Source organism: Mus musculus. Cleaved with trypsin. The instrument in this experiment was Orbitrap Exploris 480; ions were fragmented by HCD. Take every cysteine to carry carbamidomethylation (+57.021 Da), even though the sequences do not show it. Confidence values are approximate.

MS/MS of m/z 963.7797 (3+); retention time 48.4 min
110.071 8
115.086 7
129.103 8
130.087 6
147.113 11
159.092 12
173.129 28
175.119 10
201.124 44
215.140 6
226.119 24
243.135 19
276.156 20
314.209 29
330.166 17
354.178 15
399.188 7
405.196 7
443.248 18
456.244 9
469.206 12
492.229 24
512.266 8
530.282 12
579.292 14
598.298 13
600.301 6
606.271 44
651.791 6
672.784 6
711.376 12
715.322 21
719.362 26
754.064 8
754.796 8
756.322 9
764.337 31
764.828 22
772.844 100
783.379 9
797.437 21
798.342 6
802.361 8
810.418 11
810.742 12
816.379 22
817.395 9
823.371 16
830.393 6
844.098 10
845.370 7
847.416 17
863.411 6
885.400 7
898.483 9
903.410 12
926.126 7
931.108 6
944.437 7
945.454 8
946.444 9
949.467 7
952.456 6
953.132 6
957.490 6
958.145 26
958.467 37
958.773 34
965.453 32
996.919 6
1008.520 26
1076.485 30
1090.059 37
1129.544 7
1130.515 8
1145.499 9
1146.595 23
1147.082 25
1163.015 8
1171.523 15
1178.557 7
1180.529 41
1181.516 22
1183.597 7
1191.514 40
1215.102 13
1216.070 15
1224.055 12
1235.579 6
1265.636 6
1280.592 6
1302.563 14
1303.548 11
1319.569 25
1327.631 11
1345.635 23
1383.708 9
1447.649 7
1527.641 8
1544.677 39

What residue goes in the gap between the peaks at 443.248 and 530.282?
With a residue mass of 87.032, serine (S) matches the gap of 87.034.

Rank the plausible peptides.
{"SLLESPGLTSGSDTPQQDNDQLNSEEK": "almost certain"}

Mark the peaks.
147.113 (y1), 276.156 (y2), 405.196 (y3), 492.229 (y4), 606.271 (y5), 719.362 (y6), 847.416 (y7), 1076.485 (y9), 1191.514 (y10), 1319.569 (y11), 1447.649 (y12), 1544.677 (y13), 772.844 (y13++), 823.371 (y14++), 1180.529 (y22++), 1224.055 (y23++), 201.124 (b2), 314.209 (b3), 443.248 (b4), 530.282 (b5), 797.437 (b8), 898.483 (b9), 1345.635 (b14), 129.103 (y1-H2O), 130.087 (y1-NH3), 830.393 (y7-NH3), 944.437 (y8-H2O), 1302.563 (y11-NH3), 715.322 (y12-H2O++), 1527.641 (y13-NH3), 764.337 (y13-NH3++), 1171.523 (y22-H2O++), 512.266 (b5-H2O), 1327.631 (b14-H2O), 173.129 (a2), 215.140 (internal-LT), 226.119 (internal-PQ), 243.135 (internal-LE), 330.166 (internal-LES), 354.178 (internal-PQQ), 456.244 (internal-PGLTS), 469.206 (internal-PQQD)

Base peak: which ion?
For m/z 772.844, the assignment is y13++: the last 13 residues (PQQDNDQLNSEEK), charge 2+.

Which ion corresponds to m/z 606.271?
Ion: y5. m/z: 606.271. Corresponds to the last 5 residues (NSEEK), charge 1+.